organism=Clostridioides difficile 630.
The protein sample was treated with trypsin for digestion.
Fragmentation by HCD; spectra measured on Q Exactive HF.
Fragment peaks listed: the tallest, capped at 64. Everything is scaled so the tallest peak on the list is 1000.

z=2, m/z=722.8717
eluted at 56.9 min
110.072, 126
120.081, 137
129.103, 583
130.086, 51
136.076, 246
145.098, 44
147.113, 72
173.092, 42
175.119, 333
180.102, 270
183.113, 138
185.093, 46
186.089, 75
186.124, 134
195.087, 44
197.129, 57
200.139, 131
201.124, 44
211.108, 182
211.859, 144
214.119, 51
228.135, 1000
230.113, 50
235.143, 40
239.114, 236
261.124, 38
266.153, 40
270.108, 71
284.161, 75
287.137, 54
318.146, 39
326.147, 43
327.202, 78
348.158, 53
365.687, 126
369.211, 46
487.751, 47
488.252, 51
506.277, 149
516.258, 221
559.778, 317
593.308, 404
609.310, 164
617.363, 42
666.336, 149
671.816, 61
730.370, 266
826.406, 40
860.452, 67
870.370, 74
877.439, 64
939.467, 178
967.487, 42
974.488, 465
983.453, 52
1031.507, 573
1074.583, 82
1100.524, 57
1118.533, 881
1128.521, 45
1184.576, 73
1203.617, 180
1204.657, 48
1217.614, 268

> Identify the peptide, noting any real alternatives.
#1 LNVSGPFHSSMLR - 99%

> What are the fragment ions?
b2+ at 228.14, y10+ at 1118.53, y9+ at 1031.51, y8+ at 974.49, y5+ at 593.31, y1+ at 175.12, y10++ at 559.78, y11+ at 1217.61, y6+ at 730.37, y9++ at 516.26, b2-NH3+ at 211.11, b9+ at 939.47, y11++ at 609.31, y12++ at 666.34, y4+ at 506.28, F immonium at 120.08, int(NV-CO) at 186.12, a2+ at 200.14, H immonium at 110.07, y6++ at 365.69, b3+ at 327.20, y7+ at 877.44, y10-H2O+ at 1100.52, int(NV) at 214.12, y8++ iso1 at 488.25, y8++ at 487.75

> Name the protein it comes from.
Malonyl CoA-acyl carrier protein transacylase (fabD, Q18B46), residues 193 to 205.